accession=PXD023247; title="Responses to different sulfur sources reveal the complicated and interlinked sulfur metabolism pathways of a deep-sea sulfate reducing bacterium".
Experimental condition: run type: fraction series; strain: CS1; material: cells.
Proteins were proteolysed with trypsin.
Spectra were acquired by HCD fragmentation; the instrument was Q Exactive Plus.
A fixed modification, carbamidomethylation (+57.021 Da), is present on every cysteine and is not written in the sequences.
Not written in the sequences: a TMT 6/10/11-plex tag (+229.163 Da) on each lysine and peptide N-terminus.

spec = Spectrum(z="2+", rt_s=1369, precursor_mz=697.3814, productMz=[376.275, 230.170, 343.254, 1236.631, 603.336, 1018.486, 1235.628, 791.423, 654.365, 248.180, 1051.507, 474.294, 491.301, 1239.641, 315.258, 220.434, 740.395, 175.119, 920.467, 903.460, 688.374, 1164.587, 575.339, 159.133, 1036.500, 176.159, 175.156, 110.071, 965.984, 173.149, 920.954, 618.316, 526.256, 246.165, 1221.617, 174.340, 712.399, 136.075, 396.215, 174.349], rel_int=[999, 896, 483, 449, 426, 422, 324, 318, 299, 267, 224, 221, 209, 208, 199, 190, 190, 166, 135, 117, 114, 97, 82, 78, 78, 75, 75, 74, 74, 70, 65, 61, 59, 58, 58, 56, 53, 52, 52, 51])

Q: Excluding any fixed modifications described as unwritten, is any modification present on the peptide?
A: No, none to report.

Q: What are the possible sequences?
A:
1) LMEHYDK 0.99

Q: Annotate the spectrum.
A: y1 = 376.28, y2 = 491.30, y3 = 654.37, y4 = 791.42, y4++ = 396.22, y5 = 920.47, y6 = 1051.51, y6++ = 526.26, b1 = 343.25, b2 = 474.29, b3 = 603.34, b4 = 740.40, b5 = 903.46, b6 = 1018.49, a1 = 315.26, a3 = 575.34, a4 = 712.40, precursor-H2O++ = 688.37, H immonium = 110.07, Y immonium = 136.08, cleaved tag = 230.17

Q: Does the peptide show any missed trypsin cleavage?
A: None present.

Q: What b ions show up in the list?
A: b1, b2, b3, b4, b5 and b6.

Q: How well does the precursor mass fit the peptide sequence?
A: Theoretical m/z 697.3811; mass error +0.4 ppm.

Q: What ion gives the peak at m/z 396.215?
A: The peak at m/z 396.215 is y4++: the last 4 residues (HYDK), charge 2+.